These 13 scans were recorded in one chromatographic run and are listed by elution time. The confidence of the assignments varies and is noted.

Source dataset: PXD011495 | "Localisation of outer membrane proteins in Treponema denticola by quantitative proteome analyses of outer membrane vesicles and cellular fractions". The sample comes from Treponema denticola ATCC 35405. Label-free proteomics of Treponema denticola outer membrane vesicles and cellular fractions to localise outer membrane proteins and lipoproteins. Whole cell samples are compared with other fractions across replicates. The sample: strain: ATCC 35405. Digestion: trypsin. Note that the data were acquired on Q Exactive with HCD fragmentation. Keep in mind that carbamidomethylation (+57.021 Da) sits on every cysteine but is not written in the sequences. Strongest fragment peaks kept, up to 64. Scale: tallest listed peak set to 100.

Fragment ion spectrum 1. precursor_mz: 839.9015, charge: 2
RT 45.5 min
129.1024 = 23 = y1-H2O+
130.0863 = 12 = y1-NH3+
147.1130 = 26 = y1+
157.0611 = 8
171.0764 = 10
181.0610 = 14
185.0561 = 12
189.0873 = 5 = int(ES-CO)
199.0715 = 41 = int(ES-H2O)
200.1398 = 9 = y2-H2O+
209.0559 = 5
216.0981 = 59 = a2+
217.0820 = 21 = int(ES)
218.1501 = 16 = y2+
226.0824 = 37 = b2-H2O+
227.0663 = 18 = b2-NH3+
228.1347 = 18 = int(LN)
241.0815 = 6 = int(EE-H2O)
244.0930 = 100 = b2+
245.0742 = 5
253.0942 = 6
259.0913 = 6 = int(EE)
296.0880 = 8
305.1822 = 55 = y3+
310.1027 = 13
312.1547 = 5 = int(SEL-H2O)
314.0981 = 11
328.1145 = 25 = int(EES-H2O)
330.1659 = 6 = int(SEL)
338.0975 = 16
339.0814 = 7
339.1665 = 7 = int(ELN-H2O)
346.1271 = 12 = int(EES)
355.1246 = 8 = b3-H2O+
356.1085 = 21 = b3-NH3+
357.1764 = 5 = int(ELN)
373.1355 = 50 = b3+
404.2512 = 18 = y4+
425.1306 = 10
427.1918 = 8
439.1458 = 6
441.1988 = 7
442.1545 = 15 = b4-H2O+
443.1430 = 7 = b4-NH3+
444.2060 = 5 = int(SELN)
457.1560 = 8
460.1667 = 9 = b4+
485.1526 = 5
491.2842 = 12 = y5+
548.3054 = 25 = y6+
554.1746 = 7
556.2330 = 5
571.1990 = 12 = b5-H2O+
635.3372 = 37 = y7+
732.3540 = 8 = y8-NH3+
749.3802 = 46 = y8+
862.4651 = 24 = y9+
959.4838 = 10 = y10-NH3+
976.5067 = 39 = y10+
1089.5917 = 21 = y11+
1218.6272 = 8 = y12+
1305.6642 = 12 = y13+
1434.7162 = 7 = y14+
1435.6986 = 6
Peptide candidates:
- NEESELNLNSGSVSAK picked at isotope +1 [0.99]

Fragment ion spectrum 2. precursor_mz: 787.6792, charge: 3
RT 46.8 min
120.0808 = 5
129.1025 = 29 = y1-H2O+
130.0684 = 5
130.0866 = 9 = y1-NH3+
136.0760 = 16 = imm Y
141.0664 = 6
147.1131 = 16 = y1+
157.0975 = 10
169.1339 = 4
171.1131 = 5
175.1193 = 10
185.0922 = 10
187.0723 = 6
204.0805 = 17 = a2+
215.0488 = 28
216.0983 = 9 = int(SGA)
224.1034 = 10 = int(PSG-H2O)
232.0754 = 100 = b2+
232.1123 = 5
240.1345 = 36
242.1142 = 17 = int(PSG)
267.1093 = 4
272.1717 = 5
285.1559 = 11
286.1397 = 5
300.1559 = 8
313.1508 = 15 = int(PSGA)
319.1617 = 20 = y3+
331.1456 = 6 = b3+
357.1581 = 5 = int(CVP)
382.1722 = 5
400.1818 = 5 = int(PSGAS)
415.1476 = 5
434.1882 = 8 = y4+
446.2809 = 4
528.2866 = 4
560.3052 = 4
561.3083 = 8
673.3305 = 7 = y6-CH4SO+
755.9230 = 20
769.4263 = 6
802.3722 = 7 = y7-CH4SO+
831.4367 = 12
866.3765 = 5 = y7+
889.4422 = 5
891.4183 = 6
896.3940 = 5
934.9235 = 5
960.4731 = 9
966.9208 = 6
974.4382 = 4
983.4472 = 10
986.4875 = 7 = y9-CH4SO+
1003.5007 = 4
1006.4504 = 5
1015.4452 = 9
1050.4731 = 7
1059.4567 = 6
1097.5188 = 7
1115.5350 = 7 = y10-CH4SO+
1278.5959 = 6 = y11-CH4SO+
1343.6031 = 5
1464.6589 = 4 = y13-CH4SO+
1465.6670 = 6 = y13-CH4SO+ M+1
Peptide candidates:
- ACVPSGASTGEYEALEM[Oxidation]RDGDK picked at isotope +2 [0.90]

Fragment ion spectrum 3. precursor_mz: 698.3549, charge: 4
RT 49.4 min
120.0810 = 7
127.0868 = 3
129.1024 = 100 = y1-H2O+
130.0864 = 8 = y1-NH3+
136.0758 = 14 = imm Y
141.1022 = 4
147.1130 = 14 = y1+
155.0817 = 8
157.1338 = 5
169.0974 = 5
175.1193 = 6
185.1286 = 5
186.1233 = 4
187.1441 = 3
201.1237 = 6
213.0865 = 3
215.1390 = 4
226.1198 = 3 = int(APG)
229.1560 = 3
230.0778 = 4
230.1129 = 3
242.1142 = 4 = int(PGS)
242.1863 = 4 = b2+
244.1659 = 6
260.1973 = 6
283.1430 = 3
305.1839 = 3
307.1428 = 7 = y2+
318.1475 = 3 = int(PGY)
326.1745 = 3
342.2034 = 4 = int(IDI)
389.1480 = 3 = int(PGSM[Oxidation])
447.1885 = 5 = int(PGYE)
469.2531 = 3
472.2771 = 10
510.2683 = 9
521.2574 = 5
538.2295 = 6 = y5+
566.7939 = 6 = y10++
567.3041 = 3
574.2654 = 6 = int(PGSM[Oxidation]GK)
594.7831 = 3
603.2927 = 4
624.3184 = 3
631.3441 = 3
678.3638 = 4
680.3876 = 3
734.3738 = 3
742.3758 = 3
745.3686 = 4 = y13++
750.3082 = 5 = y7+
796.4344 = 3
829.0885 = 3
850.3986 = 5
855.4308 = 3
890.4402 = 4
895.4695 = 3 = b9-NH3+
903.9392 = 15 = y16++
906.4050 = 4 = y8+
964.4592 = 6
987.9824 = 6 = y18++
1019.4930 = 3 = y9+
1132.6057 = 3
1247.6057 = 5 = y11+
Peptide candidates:
- IKPGSM[Oxidation]GKPAPGYEIDIIRPDGSSCK picked at isotope +1 [0.80]
- IKP[Oxidation]GSMGKPAPGYEIDIIRPDGSSCK picked at isotope +1 [0.10]

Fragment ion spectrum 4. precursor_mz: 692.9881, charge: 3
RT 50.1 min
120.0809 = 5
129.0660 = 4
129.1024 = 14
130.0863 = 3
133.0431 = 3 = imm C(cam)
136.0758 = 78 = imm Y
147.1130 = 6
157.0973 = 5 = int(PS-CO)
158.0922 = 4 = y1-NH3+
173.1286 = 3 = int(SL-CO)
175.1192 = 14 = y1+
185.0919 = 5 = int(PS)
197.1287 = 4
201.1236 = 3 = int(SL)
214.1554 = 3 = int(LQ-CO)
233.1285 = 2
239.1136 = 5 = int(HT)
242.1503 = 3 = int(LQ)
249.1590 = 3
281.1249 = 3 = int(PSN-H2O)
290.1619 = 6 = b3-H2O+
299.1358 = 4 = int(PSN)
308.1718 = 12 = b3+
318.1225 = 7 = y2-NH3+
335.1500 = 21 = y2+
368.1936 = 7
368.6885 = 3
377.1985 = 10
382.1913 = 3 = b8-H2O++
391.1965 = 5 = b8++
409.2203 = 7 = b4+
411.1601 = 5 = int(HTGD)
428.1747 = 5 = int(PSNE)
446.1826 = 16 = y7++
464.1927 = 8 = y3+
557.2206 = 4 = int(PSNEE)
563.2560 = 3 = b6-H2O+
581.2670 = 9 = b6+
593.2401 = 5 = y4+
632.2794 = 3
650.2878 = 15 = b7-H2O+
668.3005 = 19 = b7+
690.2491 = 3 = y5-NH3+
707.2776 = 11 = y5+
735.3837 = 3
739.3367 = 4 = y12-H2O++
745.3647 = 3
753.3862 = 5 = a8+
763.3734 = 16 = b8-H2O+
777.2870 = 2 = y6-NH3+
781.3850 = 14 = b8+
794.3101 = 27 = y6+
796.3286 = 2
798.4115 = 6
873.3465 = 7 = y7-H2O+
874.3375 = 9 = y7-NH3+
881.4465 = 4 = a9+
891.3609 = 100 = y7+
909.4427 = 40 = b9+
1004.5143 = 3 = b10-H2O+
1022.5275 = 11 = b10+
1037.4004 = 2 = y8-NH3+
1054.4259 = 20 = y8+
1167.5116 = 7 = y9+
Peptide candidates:
- GLHTGDSLQIYPSNEECR picked at isotope +1 [0.99]

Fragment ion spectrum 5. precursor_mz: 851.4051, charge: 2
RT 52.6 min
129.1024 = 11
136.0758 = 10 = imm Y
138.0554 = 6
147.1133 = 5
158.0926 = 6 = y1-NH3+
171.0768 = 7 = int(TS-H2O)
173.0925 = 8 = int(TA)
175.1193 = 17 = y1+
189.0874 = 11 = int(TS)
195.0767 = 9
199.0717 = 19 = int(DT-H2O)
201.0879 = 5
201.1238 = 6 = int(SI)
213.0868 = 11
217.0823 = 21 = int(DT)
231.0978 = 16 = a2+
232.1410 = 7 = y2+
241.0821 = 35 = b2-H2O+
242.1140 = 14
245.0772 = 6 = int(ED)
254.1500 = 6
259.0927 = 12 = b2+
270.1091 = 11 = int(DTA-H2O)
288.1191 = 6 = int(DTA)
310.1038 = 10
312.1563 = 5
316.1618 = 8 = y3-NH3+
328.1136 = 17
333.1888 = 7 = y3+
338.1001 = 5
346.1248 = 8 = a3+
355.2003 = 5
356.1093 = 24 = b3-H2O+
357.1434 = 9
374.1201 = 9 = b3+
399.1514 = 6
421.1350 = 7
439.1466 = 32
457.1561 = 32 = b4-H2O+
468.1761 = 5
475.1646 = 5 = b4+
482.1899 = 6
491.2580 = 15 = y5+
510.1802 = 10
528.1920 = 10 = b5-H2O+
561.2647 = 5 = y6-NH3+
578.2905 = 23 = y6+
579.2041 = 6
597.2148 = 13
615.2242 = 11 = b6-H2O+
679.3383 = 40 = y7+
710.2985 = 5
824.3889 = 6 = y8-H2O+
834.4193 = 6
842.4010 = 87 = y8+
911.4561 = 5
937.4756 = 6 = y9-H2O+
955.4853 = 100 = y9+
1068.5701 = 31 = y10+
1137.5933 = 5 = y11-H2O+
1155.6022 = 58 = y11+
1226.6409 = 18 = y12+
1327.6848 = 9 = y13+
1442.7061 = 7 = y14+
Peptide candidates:
- EEDTASIIYTSGTTGR picked at isotope +1 [0.99]

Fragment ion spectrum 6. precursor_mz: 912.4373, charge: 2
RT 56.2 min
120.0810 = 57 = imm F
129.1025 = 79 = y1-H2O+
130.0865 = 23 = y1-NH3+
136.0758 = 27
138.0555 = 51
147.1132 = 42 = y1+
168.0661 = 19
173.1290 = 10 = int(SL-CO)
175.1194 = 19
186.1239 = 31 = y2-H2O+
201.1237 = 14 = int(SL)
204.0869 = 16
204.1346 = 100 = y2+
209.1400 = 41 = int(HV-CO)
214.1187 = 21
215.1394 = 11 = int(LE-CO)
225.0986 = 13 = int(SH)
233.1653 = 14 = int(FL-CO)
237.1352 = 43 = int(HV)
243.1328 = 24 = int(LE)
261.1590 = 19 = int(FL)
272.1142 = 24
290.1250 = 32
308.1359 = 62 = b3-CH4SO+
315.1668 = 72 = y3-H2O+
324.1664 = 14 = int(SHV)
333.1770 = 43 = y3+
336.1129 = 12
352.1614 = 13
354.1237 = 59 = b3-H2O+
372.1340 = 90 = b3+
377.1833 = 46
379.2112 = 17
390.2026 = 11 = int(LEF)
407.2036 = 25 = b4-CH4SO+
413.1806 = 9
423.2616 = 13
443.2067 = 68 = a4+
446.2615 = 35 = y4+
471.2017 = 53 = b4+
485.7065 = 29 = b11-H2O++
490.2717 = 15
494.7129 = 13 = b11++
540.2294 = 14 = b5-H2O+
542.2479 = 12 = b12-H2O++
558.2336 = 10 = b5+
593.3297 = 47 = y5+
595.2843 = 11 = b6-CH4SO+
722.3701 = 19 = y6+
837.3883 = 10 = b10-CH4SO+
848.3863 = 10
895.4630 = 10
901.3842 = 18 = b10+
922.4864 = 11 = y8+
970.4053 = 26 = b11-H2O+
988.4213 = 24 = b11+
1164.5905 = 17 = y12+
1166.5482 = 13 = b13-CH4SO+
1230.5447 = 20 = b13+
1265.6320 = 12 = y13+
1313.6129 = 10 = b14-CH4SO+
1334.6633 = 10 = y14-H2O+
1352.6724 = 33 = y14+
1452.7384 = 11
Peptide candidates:
- M[Oxidation]SHVSTGGGASLEFLEGK picked at isotope +1 [0.85]
- MSH[Oxidation]VSTGGGASLEFLEGK picked at isotope +1 [0.10]

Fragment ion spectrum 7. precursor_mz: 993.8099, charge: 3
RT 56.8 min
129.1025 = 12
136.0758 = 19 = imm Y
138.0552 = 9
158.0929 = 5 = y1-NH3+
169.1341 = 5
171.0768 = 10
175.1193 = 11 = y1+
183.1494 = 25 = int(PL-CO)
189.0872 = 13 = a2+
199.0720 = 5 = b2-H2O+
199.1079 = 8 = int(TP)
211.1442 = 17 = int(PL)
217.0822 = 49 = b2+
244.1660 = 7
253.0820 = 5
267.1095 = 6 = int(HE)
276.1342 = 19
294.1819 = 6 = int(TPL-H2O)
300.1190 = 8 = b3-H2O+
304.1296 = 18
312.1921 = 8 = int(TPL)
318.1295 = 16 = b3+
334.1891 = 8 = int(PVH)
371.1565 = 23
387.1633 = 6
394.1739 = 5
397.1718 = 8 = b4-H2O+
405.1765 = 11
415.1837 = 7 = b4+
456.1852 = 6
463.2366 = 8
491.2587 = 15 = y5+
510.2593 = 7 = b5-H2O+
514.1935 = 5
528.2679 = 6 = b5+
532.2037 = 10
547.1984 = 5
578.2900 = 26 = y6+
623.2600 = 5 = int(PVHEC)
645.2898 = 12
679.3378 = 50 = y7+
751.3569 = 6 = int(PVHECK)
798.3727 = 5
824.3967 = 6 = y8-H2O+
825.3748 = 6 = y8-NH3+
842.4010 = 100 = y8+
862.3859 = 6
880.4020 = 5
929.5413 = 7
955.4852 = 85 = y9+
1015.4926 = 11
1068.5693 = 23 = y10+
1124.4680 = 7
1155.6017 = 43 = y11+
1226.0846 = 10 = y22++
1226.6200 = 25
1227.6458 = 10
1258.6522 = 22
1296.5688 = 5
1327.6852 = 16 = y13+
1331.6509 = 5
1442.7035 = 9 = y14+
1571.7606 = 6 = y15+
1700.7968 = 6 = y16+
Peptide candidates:
- TDTPLPVHECKEEDTASIIYTSGTTGR picked at isotope +1 [0.99]

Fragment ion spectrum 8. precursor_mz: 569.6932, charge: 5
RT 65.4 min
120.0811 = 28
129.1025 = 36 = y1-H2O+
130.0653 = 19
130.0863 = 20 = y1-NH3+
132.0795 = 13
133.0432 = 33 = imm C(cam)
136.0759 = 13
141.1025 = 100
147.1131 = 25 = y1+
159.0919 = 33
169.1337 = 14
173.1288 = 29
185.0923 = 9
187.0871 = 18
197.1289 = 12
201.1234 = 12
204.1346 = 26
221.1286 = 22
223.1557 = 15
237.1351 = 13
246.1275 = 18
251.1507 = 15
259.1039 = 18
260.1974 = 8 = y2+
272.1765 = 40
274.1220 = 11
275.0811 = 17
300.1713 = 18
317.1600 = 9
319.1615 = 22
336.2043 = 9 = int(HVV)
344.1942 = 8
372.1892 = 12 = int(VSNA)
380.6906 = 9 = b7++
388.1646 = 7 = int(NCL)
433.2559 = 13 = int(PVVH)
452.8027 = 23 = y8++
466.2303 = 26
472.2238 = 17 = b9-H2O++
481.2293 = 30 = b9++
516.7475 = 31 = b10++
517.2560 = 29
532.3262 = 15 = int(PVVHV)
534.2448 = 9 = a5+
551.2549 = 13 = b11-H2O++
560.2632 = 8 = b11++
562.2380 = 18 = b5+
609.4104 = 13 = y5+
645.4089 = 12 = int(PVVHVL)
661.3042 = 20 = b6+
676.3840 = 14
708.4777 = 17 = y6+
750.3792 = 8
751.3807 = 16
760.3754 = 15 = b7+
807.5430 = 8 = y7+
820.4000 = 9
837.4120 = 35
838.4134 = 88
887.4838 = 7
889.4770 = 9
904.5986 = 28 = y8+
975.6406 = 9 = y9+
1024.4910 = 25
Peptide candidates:
- ASEHHVVSNASCTTNCLAPVVHVLLK picked at isotope +1 [0.98]

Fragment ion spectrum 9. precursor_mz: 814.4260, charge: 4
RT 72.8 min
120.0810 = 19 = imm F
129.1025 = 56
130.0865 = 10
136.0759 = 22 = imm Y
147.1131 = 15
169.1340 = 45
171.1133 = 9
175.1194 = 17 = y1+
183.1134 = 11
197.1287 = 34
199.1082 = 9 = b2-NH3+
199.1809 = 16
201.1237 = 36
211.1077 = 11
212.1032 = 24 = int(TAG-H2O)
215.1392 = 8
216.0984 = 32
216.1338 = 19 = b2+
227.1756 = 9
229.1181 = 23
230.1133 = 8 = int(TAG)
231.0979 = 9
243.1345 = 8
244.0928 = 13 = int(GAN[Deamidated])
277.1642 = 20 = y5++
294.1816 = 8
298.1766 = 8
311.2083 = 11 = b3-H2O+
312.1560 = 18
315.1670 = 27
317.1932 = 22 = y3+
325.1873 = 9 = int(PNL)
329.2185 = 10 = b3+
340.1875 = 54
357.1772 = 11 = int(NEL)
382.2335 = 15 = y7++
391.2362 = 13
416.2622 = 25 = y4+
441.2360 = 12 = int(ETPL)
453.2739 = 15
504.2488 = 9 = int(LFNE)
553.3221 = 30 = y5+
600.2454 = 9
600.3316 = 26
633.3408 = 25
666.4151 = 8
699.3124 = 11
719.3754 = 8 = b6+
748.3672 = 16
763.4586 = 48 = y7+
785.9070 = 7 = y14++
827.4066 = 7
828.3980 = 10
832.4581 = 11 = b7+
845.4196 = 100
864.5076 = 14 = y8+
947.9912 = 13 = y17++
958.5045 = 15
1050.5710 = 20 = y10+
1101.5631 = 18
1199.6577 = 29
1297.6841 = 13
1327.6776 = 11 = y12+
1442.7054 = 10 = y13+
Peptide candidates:
- SKLFNELITAGAN[Deamidated]PNLKDNYGETPLHVAAR [0.80]
- none of these [0.20]

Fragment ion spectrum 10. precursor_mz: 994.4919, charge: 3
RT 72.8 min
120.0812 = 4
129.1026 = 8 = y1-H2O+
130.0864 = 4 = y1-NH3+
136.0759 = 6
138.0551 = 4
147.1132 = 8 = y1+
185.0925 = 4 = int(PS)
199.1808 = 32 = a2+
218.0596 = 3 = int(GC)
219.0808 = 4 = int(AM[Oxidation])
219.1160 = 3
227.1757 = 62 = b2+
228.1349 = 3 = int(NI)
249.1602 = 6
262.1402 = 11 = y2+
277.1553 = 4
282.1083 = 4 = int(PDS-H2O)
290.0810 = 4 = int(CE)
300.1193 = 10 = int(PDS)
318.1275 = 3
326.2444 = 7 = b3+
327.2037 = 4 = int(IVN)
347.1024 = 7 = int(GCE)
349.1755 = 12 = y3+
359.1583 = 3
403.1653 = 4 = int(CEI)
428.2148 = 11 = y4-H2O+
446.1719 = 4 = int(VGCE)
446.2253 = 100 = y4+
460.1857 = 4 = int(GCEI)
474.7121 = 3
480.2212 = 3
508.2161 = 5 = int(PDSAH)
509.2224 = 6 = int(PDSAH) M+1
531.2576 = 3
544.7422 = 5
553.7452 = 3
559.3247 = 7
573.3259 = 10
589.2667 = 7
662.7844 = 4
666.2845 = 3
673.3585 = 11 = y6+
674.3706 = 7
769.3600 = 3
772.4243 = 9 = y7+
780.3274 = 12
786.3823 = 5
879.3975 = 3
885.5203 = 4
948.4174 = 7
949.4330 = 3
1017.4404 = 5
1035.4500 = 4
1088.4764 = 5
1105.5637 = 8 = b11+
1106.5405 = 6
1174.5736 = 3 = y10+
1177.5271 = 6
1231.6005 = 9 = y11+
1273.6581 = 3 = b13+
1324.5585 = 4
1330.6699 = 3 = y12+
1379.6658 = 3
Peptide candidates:
- ILVPDSAHGTNPASAAM[Oxidation]VGCEIVNIPSDK picked at isotope +2 [0.99]

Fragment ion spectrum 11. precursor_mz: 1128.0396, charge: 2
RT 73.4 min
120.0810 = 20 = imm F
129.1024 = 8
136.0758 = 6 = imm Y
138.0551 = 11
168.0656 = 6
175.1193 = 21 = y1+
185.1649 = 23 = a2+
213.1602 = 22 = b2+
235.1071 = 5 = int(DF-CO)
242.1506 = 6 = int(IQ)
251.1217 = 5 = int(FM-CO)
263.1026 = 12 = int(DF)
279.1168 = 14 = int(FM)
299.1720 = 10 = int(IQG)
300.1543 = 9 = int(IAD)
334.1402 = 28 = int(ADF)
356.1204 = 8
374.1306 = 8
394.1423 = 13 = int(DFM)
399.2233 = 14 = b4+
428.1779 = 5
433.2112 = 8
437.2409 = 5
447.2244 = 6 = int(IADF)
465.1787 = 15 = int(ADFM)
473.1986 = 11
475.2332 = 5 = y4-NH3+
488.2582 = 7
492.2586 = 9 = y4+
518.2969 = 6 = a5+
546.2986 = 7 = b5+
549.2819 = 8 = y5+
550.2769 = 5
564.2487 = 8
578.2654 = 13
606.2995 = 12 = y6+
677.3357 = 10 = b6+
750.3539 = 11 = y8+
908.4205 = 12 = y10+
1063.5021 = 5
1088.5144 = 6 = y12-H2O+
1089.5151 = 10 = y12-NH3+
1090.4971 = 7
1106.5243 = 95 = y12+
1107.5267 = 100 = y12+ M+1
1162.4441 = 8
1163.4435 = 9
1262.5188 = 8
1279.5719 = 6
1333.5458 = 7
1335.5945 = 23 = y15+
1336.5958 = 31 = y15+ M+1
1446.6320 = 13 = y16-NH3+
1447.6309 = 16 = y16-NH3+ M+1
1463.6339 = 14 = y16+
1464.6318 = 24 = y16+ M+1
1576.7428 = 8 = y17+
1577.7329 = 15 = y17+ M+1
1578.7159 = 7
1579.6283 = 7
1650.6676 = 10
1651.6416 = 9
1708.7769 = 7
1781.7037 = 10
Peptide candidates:
- VIADFMIQGGDPTGTGSGGPGYR picked at isotope +2 [0.98]

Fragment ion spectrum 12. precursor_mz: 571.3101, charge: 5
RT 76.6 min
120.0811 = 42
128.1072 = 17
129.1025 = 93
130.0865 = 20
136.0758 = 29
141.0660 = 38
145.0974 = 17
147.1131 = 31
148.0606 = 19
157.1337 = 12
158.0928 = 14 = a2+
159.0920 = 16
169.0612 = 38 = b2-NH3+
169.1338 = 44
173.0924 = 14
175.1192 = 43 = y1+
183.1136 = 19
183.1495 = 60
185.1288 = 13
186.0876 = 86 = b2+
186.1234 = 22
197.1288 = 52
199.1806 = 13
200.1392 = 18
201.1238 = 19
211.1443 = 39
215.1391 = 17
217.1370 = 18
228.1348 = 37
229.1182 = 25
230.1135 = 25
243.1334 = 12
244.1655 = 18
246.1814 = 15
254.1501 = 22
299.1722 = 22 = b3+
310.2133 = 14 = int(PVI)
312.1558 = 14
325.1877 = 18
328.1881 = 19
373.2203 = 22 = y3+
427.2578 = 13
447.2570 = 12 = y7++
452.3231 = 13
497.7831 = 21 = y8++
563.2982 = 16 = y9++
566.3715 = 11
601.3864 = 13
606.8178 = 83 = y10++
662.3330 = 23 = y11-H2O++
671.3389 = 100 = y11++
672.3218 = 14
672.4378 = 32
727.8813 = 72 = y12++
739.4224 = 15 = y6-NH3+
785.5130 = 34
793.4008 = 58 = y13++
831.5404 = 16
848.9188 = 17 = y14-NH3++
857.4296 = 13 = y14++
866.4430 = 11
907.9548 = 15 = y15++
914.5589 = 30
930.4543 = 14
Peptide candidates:
- ANLAGKPVITATQMLESMTHNLRPTR picked at isotope +2 [0.99]

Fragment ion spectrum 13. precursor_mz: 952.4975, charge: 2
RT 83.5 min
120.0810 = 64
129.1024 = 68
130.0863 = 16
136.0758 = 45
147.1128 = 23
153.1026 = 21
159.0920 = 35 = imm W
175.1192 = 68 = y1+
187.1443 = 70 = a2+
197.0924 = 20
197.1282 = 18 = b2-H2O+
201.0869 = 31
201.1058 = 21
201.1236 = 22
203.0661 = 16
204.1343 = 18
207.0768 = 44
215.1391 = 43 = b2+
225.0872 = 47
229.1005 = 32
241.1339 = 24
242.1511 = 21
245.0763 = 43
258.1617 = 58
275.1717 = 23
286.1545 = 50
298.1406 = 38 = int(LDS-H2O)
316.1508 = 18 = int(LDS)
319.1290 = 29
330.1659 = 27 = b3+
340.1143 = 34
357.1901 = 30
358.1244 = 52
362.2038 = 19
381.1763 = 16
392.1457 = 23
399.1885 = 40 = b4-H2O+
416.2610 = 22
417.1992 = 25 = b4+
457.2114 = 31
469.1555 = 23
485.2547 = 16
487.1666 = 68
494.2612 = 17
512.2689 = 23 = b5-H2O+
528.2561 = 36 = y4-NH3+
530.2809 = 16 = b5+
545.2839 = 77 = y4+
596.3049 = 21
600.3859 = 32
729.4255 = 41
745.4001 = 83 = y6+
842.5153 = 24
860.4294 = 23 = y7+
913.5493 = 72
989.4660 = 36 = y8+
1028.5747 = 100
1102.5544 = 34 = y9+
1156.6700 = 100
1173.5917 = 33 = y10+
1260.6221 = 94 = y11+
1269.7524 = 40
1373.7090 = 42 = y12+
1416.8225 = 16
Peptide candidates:
- TLDSLISAIEDSLPSWR picked at isotope +1 [0.99]